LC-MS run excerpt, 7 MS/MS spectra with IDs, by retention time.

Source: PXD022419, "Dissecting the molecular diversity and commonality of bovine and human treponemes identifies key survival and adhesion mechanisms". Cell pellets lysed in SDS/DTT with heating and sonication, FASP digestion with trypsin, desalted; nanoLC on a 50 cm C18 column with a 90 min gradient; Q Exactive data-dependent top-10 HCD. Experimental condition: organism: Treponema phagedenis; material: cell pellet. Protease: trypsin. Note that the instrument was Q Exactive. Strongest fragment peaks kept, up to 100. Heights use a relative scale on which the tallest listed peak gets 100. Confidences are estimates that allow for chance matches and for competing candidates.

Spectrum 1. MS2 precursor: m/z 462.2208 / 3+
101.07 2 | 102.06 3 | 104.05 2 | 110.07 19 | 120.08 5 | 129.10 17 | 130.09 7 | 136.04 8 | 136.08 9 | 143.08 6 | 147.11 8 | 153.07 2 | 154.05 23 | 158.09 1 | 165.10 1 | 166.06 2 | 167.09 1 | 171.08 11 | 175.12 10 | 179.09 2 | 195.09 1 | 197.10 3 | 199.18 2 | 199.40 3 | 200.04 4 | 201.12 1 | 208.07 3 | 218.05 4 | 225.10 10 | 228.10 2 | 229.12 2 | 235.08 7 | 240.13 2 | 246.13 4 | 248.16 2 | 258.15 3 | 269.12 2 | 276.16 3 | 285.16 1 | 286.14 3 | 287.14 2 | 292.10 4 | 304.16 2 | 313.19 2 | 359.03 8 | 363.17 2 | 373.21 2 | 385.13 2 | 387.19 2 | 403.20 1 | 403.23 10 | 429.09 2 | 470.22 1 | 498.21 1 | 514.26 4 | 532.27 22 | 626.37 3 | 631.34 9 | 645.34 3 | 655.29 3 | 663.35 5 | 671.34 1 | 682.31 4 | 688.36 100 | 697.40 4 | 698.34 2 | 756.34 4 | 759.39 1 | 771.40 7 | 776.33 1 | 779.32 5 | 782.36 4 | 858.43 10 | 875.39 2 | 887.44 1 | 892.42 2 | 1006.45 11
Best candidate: SHC[Carbamidomethyl]ISHGINMTK, 99%
Assigned peaks: {"104.05": "Imm-M", "110.07": "Imm-H", "129.10": "y1-H2O", "130.09": "y1-NH3", "147.11": "y1", "197.10": "a2", "225.10": "b2", "248.16": "y2", "385.13": "b3", "498.21": "b4", "645.34": "y6-H2O", "663.35": "y6", "779.32": "b7", "887.44": "y8", "892.42": "b8", "1006.45": "b9"}

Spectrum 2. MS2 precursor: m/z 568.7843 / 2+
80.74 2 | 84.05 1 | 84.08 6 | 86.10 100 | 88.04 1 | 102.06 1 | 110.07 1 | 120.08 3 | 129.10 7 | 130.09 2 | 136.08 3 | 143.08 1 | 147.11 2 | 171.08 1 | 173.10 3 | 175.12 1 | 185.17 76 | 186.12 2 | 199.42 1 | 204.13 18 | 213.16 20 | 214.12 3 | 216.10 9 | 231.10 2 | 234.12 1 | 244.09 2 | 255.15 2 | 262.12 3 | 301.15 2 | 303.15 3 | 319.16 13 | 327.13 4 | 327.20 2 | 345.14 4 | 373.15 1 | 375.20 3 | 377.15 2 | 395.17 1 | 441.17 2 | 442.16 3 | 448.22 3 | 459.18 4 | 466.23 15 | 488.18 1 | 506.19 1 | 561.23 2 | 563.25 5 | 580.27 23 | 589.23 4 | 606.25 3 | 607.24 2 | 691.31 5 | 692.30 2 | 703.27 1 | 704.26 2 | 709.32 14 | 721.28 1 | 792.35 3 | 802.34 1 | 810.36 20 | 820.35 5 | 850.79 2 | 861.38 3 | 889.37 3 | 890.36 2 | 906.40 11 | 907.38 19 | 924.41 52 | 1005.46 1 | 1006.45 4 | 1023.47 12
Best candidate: IVNTENFN[Deamidated]GK, 99%
Assigned peaks: {"84.05": "Imm-E-H2O", "84.08": "Imm-K-NH3", "86.10": "Imm-L/I", "102.06": "Imm-E", "120.08": "Imm-F", "129.10": "y1-H2O", "130.09": "y1-NH3", "147.11": "y1", "185.17": "a2", "186.12": "y2-H2O", "204.13": "y2", "213.16": "b2", "214.12": "internal VN", "216.10": "internal NT", "231.10": "internal TE", "234.12": "internal NF-CO", "244.09": "internal EN", "262.12": "internal NF", "301.15": "y3-H2O", "319.16": "y3", "327.13": "internal NTE-H2O", "327.20": "b3", "345.14": "internal NTE", "377.15": "internal NFN[Deamidated]", "448.22": "y4-H2O", "459.18": "internal NTEN", "466.23": "y4", "506.19": "internal ENFN[Deamidated]", "563.25": "y5-NH3", "580.27": "y5", "691.31": "y6-H2O", "692.30": "y6-NH3", "709.32": "y6", "792.35": "y7-H2O", "810.36": "y7", "906.40": "y8-H2O", "907.38": "y8-NH3", "924.41": "y8", "1005.46": "y9-H2O", "1006.45": "y9-NH3", "1023.47": "y9"}

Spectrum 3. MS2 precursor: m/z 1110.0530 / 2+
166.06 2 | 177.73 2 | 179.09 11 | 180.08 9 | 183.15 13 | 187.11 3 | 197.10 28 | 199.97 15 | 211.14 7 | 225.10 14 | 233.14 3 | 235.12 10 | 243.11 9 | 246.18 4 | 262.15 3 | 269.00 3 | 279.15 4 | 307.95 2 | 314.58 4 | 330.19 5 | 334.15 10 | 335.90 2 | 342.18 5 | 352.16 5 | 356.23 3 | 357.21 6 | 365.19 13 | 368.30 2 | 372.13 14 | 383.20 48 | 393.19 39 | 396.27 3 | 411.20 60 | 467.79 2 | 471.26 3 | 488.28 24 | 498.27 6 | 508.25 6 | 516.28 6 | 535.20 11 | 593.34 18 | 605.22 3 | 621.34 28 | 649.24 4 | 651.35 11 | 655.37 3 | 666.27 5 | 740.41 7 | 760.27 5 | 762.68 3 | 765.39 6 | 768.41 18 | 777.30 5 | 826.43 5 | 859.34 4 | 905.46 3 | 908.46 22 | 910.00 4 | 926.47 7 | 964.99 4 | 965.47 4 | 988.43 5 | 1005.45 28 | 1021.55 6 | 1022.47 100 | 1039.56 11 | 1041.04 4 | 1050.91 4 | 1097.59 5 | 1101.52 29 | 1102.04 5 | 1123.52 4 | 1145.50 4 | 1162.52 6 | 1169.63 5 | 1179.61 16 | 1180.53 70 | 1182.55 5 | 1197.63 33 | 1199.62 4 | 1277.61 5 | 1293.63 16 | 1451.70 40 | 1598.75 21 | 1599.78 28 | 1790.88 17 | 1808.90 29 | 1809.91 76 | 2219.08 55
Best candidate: SIAHPIFGTIGTPC[Carbamidomethyl]NYNQVK with an M+2 precursor, 90%
Assigned peaks: {"246.18": "y2", "342.18": "internal NQV", "356.23": "y3-H2O", "357.21": "y3-NH3", "372.13": "internal PC[Carbamidomethyl]N", "471.26": "y4-NH3", "488.28": "y4", "516.28": "internal PIFGT", "535.20": "internal PC[Carbamidomethyl]NY", "649.24": "internal PC[Carbamidomethyl]NYN", "651.35": "y5", "765.39": "y6", "777.30": "internal PC[Carbamidomethyl]NYNQ", "1005.45": "y8-NH3", "1022.47": "y8", "1123.52": "y9", "1162.52": "y10-H2O", "1180.53": "y10", "1293.63": "y11", "1451.70": "y13", "1598.75": "y14", "1790.88": "y16-H2O", "1808.90": "y16", "1809.91": "y16 M+1"}

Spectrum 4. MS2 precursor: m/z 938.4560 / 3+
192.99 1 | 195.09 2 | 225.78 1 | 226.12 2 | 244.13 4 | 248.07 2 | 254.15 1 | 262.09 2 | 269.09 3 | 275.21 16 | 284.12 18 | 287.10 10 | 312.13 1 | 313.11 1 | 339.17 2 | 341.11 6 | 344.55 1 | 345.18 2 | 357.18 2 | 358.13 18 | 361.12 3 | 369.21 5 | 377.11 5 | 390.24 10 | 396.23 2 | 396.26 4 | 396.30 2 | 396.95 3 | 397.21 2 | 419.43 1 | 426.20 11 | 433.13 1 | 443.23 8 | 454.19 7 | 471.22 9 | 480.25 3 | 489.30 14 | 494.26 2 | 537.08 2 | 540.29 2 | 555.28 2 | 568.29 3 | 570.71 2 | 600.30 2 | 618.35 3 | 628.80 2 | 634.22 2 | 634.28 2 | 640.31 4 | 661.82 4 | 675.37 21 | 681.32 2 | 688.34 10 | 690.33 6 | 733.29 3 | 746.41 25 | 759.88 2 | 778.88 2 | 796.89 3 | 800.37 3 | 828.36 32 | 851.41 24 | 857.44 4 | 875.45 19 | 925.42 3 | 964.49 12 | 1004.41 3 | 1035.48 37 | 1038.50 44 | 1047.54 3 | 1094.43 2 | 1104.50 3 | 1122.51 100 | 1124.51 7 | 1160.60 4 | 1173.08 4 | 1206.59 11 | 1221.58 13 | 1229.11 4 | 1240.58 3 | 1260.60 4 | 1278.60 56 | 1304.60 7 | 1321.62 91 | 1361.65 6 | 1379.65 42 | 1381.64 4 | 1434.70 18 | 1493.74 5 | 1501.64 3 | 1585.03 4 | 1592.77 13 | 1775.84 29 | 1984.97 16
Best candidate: N[Deamidated]GNALYGHPLPADITGVSC[Carbamidomethyl]EAGEVDKK, 90%; else NGN[Deamidated]ALYGHPLPADITGVSC[Carbamidomethyl]EAGEVDKK, 5%
Too few site-determining ions to place the modification firmly.
Assigned peaks for the first candidate: {"195.09": "internal GH", "244.13": "internal DK", "248.07": "internal SC[Carbamidomethyl]", "269.09": "b3-H2O", "275.21": "y2", "284.12": "internal PAD", "287.10": "b3", "341.11": "b4-NH3", "345.18": "internal TGVS", "357.18": "internal AGEV", "358.13": "b4", "361.12": "internal C[Carbamidomethyl]EA", "377.11": "internal SC[Carbamidomethyl]E", "390.24": "y3", "397.21": "internal LPAD", "443.23": "a5", "454.19": "b5-NH3", "471.22": "b5", "489.30": "y4", "494.26": "internal PLPAD", "555.28": "internal PADITG", "618.35": "y5", "634.28": "b6", "675.37": "y6", "681.32": "y13-H2O^2", "690.33": "y13^2", "746.41": "y7", "796.89": "b16^2", "800.37": "a8", "828.36": "b8", "857.44": "y8-H2O", "875.45": "y8", "925.42": "b9", "1035.48": "y9", "1038.50": "b10", "1104.50": "y10-H2O", "1122.51": "y10", "1206.59": "b12", "1221.58": "y11", "1260.60": "y12-H2O", "1278.60": "y12", "1304.60": "b13-NH3", "1321.62": "b13", "1361.65": "y13-H2O", "1379.65": "y13", "1434.70": "b14", "1592.77": "b16", "1775.84": "y17"}

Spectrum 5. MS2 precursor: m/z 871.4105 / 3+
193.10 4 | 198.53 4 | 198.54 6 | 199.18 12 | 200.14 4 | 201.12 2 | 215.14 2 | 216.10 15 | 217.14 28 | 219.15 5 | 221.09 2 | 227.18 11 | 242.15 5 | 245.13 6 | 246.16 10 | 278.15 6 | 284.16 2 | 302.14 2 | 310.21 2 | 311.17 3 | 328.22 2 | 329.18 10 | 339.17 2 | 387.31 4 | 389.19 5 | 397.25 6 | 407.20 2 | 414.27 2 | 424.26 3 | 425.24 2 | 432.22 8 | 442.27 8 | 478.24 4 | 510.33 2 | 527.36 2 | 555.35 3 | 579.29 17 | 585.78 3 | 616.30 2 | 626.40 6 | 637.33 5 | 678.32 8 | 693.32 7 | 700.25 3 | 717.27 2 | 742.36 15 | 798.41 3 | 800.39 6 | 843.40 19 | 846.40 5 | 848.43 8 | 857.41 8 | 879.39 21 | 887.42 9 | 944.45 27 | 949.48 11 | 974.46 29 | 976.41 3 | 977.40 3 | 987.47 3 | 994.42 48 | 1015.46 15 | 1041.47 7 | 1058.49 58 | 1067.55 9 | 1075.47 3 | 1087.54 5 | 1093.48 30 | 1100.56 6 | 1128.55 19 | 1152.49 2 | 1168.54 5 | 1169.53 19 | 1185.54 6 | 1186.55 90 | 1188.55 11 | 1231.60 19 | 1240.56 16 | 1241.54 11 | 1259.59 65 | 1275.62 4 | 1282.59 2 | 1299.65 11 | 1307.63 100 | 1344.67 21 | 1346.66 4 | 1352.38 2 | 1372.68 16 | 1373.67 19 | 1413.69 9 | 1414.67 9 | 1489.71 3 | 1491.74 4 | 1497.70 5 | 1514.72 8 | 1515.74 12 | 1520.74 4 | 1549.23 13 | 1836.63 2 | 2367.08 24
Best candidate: MIGC[Carbamidomethyl]LDRPTSGAIFVDGENTAEMK, 99%
Assigned peaks: {"216.10": "internal SGA", "217.14": "a2", "242.15": "internal GAI", "245.13": "b2", "278.15": "y2", "302.14": "internal TAE", "329.18": "internal SGAI", "389.19": "y3-H2O", "407.20": "y3", "478.24": "y4", "579.29": "y5", "585.78": "b11-H2O^2", "678.32": "b13-NH3^2", "693.32": "y6", "846.40": "b7", "879.39": "y8", "887.42": "b17-NH3^2", "976.41": "y9-H2O", "977.40": "y9-NH3", "994.42": "y9", "1075.47": "y10-H2O", "1093.48": "y10", "1188.55": "b11", "1231.60": "a12", "1240.56": "y11", "1259.59": "b12", "1344.67": "a13", "1372.68": "b13"}

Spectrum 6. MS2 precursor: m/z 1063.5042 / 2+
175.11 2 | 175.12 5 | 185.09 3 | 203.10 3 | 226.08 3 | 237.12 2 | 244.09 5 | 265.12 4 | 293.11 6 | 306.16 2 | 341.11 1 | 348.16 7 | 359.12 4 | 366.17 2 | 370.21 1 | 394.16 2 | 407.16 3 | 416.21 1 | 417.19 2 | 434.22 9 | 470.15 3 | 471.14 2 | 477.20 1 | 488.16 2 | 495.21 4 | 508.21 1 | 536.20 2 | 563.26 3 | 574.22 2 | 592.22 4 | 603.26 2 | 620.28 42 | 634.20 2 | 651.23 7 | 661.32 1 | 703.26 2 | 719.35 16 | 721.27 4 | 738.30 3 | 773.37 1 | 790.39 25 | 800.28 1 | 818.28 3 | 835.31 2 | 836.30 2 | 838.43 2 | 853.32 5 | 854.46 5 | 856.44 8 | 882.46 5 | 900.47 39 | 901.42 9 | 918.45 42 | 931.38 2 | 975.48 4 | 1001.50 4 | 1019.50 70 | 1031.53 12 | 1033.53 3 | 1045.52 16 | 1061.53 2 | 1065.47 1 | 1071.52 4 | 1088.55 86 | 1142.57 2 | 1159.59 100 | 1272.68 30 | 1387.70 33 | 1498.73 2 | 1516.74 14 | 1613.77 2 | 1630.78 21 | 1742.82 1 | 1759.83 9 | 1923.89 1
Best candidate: TTYENEDIAGIQAVGEQMR with an M+1 precursor, 99%
Assigned peaks: {"175.11": "a2", "175.12": "y1", "185.09": "b2-H2O", "203.10": "b2", "226.08": "internal EN-H2O", "237.12": "internal TY-CO", "244.09": "internal EN", "265.12": "internal TY", "293.11": "internal YE", "306.16": "y2", "341.11": "internal NED-H2O", "348.16": "b3-H2O", "359.12": "internal NED", "366.17": "b3", "370.21": "internal AGIQ", "394.16": "internal TYE", "407.16": "internal YEN", "416.21": "y3-H2O", "417.19": "y3-NH3", "434.22": "y3", "477.20": "b4-H2O", "488.16": "internal ENED", "495.21": "b4", "508.21": "internal TYEN", "536.20": "internal YENE", "563.26": "y4", "592.22": "b5-NH3", "603.26": "y5-NH3", "620.28": "y5", "719.35": "y6", "721.27": "b6-NH3", "738.30": "b6", "773.37": "y7-NH3", "790.39": "y7", "835.31": "b7-H2O", "836.30": "b7-NH3", "853.32": "b7", "901.42": "y8-NH3", "918.45": "y8", "1031.53": "y9", "1071.52": "y10-NH3", "1088.55": "y10", "1142.57": "y11-NH3", "1159.59": "y11", "1272.68": "y12", "1387.70": "y13", "1498.73": "y14-H2O", "1516.74": "y14", "1613.77": "y15-NH3", "1630.78": "y15", "1759.83": "y16"}

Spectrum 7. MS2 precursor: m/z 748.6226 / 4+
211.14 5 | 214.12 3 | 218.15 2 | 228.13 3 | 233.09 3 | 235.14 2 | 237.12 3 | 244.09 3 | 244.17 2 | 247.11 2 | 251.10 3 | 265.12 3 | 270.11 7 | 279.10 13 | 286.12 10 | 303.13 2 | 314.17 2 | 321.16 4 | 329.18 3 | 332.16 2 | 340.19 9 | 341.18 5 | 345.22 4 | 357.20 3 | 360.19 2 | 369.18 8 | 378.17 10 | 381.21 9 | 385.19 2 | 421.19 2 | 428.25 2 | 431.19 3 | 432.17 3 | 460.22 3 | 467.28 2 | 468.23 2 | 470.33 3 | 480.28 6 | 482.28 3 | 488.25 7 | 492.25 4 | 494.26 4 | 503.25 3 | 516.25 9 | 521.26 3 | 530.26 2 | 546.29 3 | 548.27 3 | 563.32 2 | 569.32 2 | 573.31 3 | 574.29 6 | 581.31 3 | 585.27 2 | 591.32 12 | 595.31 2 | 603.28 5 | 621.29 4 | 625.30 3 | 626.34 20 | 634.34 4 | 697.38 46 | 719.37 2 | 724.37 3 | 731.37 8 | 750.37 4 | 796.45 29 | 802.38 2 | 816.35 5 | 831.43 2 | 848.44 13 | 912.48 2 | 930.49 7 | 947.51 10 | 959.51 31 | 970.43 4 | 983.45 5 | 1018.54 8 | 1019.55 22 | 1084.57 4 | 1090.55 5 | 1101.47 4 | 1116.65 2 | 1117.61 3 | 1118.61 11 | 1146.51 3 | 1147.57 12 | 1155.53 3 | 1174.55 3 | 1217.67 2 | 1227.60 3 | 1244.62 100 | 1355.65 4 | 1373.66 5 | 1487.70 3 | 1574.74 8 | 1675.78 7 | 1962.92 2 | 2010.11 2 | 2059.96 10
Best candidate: YTINVPLEPGMVTSNEPGMYVAGSHGIR with an M+2 precursor, 99%
Assigned peaks: {"211.14": "internal PL", "214.12": "internal NV", "228.13": "internal IN", "237.12": "a2", "244.09": "internal NE", "247.11": "b2-H2O", "265.12": "b2", "286.12": "internal PGM", "303.13": "internal TSN", "329.18": "internal TIN", "332.16": "internal MVT", "340.19": "y7-H2O^2", "345.22": "y3", "360.19": "b3-H2O", "428.25": "internal TINV", "432.17": "internal TSNE", "482.28": "y4", "492.25": "b4", "494.26": "internal PLEPG", "563.32": "a5", "569.32": "y5", "573.31": "b5-H2O", "574.29": "y11^2", "591.32": "b5", "625.30": "internal PLEPGM", "626.34": "y6", "697.38": "y7", "796.45": "y8", "912.48": "b8-H2O", "930.49": "b8", "959.51": "y9", "1084.57": "b10", "1090.55": "y10", "1147.57": "y11", "1227.60": "y12-NH3", "1244.62": "y12", "1355.65": "y13-H2O", "1373.66": "y13", "1487.70": "y14", "1574.74": "y15", "1675.78": "y16", "1962.92": "y19", "2059.96": "y20"}